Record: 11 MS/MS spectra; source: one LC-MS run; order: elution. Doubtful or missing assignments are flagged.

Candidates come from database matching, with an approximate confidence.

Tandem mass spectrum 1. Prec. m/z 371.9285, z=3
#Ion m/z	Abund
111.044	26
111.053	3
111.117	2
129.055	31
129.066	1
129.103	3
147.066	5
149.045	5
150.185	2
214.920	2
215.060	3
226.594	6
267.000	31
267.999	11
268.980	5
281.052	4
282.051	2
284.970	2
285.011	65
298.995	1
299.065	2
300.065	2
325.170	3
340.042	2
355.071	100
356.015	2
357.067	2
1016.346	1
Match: unidentified

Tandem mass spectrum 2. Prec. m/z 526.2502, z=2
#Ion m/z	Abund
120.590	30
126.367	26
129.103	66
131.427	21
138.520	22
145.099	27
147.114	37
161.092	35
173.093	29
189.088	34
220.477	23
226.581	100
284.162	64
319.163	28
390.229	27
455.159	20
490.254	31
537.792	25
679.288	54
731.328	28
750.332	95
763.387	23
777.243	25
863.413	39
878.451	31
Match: STIASGSEDGK
Probability: 0.95
Calculated mass: 1050.4829 Da; Precursor error: +2.8 ppm; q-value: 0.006; Source protein: Protein transport protein SEC13 homolog A (SEC13A, Q9SRI1); Residues the ladder does not order: S1-T2, S5-E8, D9-G10
Peak identities: 129.103 [y1-H2O] | 147.114 [y1] | 161.092 [a2] | 189.088 [b2] | 284.162 [b3-H2O] | 319.163 [y3] | 679.288 [y7] | 750.332 [y8] | 863.413 [y9]

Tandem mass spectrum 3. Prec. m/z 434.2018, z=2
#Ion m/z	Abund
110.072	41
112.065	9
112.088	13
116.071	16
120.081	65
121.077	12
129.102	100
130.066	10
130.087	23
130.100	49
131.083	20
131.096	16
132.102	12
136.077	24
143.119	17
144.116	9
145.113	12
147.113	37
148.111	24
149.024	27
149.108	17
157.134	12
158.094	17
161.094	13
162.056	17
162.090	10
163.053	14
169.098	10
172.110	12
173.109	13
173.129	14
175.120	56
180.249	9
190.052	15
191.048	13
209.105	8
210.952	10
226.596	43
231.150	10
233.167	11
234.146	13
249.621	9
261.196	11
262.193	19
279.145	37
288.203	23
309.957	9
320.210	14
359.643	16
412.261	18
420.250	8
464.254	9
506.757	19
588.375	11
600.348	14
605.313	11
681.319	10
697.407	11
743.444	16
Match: unidentified

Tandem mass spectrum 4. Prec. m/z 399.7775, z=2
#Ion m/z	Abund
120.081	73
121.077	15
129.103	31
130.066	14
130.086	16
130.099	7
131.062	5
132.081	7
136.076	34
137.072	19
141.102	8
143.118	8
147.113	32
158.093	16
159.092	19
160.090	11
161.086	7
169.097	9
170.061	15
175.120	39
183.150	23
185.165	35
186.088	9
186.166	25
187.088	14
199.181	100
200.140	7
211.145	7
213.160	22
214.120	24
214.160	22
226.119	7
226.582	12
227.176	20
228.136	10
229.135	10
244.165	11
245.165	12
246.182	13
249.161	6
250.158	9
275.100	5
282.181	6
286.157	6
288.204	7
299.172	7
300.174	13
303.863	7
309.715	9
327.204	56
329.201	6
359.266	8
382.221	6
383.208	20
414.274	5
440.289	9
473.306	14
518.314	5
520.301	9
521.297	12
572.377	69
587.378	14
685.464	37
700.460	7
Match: LLVNLVK
Probability: 0.90
Also possible: ILVNIVK (confidence 0.05)
These differ only by I and L, which have the same mass.
Calculated mass: 797.5375 Da; Precursor error: +3.7 ppm; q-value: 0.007; Residues the ladder does not order: none
Peak identities for the first candidate: 129.103 [y1-H2O] | 130.086 [y1-NH3] | 147.113 [y1] | 199.181 [a2] | 227.176 [b2] | 246.182 [y2] | 327.204 [int. LVN] | 359.266 [y3] | 440.289 [b4] | 473.306 [y4] | 572.377 [y5] | 685.464 [y6]

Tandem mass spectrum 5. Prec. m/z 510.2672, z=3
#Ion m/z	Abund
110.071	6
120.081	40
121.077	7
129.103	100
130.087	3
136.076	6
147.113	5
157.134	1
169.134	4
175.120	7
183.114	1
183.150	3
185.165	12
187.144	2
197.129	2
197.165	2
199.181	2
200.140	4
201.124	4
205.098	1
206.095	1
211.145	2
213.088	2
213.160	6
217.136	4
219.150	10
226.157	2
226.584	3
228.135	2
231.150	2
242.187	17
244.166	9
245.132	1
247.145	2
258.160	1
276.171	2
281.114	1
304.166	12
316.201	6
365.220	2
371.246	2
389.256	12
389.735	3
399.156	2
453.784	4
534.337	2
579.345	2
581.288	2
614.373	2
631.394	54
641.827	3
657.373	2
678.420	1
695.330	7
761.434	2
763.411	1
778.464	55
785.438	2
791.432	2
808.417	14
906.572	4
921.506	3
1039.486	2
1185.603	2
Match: unknown

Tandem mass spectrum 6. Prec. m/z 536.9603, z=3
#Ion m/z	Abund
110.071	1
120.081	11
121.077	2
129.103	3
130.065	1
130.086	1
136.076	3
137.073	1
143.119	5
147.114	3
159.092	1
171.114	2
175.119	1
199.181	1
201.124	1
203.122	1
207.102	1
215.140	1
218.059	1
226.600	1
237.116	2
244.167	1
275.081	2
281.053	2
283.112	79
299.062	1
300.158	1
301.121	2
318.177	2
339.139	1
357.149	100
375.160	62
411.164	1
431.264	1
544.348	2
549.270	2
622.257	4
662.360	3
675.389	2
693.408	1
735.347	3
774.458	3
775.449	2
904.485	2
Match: GHTDPNIVVMLIGNK as its M+1 isotope
Probability: 0.90
Calculated mass: 1606.8501 Da; Residues the ladder does not order: G1-D4, P5-N6, G13-N14
Peak identities: 110.071 [imm H] | 129.103 [y1-H2O] | 130.086 [y1-NH3] | 147.114 [y1] | 318.177 [y3] | 411.164 [b4] | 431.264 [y4] | 544.348 [y5] | 622.257 [b6] | 675.389 [y6] | 735.347 [b7] | 774.458 [y7]
Probably co-isolated: GLEILAAMEK, 2+, precursor 537.80. Ions: 171.114 [b2] | 300.158 [b3] | 549.270 [y5] | 662.360 [y6] | 904.485 [y8]

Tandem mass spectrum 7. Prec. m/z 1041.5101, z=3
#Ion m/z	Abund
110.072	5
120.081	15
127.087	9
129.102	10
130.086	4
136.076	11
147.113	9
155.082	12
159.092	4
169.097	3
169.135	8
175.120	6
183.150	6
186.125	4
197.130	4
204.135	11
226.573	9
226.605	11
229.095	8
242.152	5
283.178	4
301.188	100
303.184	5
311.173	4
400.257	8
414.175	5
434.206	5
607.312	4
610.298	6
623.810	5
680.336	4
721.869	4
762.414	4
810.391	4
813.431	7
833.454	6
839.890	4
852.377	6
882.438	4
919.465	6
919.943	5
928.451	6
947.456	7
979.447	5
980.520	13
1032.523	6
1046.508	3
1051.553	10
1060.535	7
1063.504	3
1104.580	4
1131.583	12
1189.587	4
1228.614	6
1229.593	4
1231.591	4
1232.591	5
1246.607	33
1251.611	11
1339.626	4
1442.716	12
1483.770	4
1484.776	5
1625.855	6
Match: unknown

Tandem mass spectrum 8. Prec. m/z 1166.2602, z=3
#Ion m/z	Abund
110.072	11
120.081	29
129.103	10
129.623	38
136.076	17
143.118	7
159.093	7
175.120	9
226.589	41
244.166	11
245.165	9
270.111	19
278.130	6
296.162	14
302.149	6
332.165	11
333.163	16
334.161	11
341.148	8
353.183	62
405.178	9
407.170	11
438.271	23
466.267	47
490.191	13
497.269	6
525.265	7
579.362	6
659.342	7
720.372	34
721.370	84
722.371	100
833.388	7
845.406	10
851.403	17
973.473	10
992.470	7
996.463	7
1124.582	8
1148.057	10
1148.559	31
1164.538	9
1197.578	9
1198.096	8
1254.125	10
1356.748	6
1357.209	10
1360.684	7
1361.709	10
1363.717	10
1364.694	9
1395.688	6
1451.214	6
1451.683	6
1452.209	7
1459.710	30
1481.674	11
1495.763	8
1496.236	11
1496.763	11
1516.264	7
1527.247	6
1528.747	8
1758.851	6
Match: [Gln->pyro-Glu]-QAIGLLPENALVGFVSFGTQAHVHELGFSEMSK
Probability: 0.90
Calculated mass: 3495.7497 Da; Precursor error: +2.6 ppm; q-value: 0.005; Residues the ladder does not order: Q1-I3, P7-A10, G13-V15, S16-V23, H24-K33
Peak identities: 110.072 [imm H] | 120.081 [imm F] | 129.103 [y1-H2O] | 296.162 [b3] | 341.148 [int. PEN] | 353.183 [b4] | 438.271 [a5] | 466.267 [b5] | 525.265 [int. PENAL] | 996.463 [y18++] | 1148.057 [y21++] | 1164.538 [y10] | 1197.578 [y22++] | 1254.125 [y23++] | 1451.214 [y27-NH3++] | 1459.710 [y27++] | 1516.264 [y28++]

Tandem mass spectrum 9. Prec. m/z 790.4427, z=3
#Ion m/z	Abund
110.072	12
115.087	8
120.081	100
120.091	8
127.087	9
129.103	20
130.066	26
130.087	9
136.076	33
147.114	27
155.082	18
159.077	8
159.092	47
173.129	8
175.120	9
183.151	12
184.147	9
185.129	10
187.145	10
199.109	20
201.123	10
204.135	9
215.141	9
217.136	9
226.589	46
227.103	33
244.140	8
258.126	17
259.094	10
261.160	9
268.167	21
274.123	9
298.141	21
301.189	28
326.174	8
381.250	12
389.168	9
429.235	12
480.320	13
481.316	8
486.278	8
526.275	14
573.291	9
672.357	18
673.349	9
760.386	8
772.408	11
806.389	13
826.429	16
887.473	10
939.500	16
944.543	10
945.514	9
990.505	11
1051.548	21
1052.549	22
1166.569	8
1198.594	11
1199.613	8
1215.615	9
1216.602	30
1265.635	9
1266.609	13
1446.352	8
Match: no reliable match

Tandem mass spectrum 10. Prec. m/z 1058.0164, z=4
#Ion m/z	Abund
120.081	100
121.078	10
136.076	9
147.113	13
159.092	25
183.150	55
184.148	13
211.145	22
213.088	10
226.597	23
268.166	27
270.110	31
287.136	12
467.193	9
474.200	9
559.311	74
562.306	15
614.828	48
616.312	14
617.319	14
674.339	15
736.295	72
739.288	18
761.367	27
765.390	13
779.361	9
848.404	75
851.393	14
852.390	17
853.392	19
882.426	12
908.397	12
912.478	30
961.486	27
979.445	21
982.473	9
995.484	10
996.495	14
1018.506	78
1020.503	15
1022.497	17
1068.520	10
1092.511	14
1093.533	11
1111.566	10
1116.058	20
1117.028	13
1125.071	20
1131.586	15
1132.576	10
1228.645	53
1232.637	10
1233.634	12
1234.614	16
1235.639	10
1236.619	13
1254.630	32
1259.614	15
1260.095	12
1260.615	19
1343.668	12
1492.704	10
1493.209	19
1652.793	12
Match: no reliable match

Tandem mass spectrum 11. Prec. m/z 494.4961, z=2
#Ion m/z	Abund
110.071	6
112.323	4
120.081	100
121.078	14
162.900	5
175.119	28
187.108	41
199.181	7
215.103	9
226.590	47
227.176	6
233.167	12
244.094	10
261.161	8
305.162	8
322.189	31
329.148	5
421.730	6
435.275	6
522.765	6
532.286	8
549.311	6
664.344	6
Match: no peptide assigned

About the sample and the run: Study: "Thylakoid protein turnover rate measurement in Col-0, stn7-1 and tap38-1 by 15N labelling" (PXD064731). Origin (species): Arabidopsis thaliana. Recorded for this sample: strain: Col-0; genotype: wild type; treatment: 15N metabolic labelling. enzyme=trypsin. MS2 spectra: HCD, acquired on Orbitrap Exploris 240.